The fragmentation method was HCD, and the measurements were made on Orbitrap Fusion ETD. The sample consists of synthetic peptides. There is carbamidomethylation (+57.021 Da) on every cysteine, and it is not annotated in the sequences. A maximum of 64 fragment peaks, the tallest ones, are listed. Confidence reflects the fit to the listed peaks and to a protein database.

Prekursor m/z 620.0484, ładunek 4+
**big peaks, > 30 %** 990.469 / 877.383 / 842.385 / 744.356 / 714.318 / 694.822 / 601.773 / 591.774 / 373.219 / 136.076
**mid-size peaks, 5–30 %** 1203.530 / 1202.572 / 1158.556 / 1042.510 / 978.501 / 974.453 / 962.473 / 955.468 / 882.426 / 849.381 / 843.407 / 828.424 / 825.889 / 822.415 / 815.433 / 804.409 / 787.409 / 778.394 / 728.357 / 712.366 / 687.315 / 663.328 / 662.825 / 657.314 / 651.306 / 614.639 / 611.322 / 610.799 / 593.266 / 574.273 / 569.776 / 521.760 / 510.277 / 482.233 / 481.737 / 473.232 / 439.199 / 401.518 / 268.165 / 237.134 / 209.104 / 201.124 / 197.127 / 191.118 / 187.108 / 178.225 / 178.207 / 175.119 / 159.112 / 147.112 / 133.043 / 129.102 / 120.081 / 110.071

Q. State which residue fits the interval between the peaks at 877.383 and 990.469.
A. The match is leucine or isoleucine (L/I): gap 113.086, residue mass 113.084.

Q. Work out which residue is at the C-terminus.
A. It is arginine (R).

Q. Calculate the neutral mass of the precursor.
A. Result 2476.164 Da; calc: (m/z − 1.00728) × 4.

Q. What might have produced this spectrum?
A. VHSFGGEYLVSVCSINAM[Oxidation]HPTR
Probability correct: 0.99

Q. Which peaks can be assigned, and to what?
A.
* 877.383 = b8
* 601.773 = y10^2
* 694.822 = y12^2
* 136.076 = imm Y
* 990.469 = b9
* 744.356 = y13^2
* 714.318 = b7
* 373.219 = y3
* 842.385 = y7
* 651.306 = y11^2
* 159.112 = internal VS-CO
* 521.760 = y9^2
* 1042.510 = y9
* 510.277 = y4
* 133.043 = imm C(cam)
* 110.071 = imm H
* 955.468 = y8
* 569.776 = y10-CH4SO^2
* 728.357 = y6
* 120.081 = imm F
* 778.394 = y7-CH4SO
* 978.501 = y9-CH4SO
* 593.266 = y10-NH3^2
* 712.366 = y13-CH4SO^2
* 201.124 = internal SI
* 187.108 = internal VS
* 1158.556 = b11-H2O
* 237.134 = b2
* 175.119 = y1
* 962.473 = a9
* 657.314 = y5
* 439.199 = b8^2
* 663.328 = y12-CH4SO^2 isotope
* 849.381 = a8
* 662.825 = y12-CH4SO^2
* 882.426 = y15^2
* 401.518 = y10^3

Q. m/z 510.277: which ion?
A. m/z: 510.277 | Ion: y4 | Description: the last 4 residues (HPTR), charge 1+